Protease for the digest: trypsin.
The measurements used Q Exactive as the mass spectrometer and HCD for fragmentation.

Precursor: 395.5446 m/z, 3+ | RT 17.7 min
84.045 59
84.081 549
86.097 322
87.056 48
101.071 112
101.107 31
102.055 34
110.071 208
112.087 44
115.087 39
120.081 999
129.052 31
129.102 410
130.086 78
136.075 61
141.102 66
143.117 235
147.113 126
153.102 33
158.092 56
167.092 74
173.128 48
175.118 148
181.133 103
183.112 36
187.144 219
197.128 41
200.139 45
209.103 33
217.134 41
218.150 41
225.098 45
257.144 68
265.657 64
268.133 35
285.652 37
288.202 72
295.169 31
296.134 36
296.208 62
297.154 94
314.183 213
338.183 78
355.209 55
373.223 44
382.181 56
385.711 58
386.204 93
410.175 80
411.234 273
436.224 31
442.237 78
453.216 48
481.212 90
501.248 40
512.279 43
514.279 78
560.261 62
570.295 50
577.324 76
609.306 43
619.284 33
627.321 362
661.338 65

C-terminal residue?
Lysine (K).

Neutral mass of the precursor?
1183.612 Da, calculated as (m/z − 1.00728) × 3.

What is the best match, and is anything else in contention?
KANPFGGASHAK (0.99)

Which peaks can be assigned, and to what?
120.081 is F immonium, 84.081 is K-NH3 immonium, 129.102 is y1-H2O, 627.321 is y7, 411.234 is b4, 314.183 is b3, 110.071 is H immonium, 147.113 is y1, 297.154 is b3-NH3, 130.086 is y1-NH3, 338.183 is y3-NH3, 442.237 is y4, 257.144 is y5++, 355.209 is y3, 570.295 is y6, 87.056 is N immonium, 200.139 is b2, 225.098 is internal-SH, 609.306 is y7-H2O, 218.150 is y2, 285.652 is y6++, 183.112 is b2-NH3, 296.134 is internal-ASH, 209.103 is internal-HA, 436.224 is y9++, 101.107 is a1

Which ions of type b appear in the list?
b2, b3 and b4.